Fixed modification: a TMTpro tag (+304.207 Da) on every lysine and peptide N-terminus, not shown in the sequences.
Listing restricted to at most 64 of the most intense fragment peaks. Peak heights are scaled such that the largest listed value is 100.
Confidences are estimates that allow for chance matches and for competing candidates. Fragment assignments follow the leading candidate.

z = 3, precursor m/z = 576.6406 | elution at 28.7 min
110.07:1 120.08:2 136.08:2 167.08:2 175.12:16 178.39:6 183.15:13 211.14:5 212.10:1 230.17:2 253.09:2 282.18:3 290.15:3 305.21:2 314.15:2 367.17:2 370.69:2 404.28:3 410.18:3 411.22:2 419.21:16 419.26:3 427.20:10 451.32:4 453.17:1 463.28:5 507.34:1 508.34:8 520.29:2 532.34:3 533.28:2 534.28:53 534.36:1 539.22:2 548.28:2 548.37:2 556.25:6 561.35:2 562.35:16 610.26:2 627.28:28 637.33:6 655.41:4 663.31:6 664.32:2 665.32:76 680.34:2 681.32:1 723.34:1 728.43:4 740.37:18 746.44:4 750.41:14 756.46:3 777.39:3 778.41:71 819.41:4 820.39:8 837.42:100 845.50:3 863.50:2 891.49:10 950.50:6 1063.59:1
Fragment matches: y1 +R 175.12, y2 +D 290.15, y3 +H 427.20, y4 +E 556.25, y5 +A 627.28, y5^2 314.15, y6 +L 740.37, y6^2 370.69, y7 +P 837.42, y7^2 419.21, y8 +I 950.50, y9 +L 1063.59, b1 +N 419.26, b2 +D 534.28, b3 +M 665.32, b4 +L 778.41, b5 +I 891.49, y3-NH3 410.18, y4-NH3 539.22, y5-NH3 610.26, y6-NH3 723.34, y7-H2O 819.41, y7-NH3 820.39, a3 637.33, a4 750.41, a5 863.50, IP-CO internal 183.15, IP internal 211.14, HD internal 253.09, PLA internal 282.18, PLAE internal 411.22, AEHD internal 453.17, PLAEH internal 548.28, PLAEHD internal 663.31, immonium H 110.07, whole tag 305.21
Best match: NDMLIPLAEHDR
Assignment confidence: very strong, 99%
Elemental formula: C68[13C]7H123N19[15N]2O23S
Explained intensity: 84%
Bonds covered: 11 of 11
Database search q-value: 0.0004
Protein's organism: Saccharomyces cerevisiae
Likely interfering peptide: SAVPSVQTFGK, 3+, precursor 577.01. Ions: y1 451.32, b2 463.28, y2 508.34, b3 562.35, y3 655.41, b5 746.44, y4 756.46, b6 845.50

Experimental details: This one is from Saccharomyces cerevisiae. Recorded for this sample: strain: W303; material: cells; genotype: wild type; medium: YEPD (yeast extract, peptone, glucose); method: TMT isobaric labelling. Digestion protease: trypsin. Precursor fragmentation: HCD.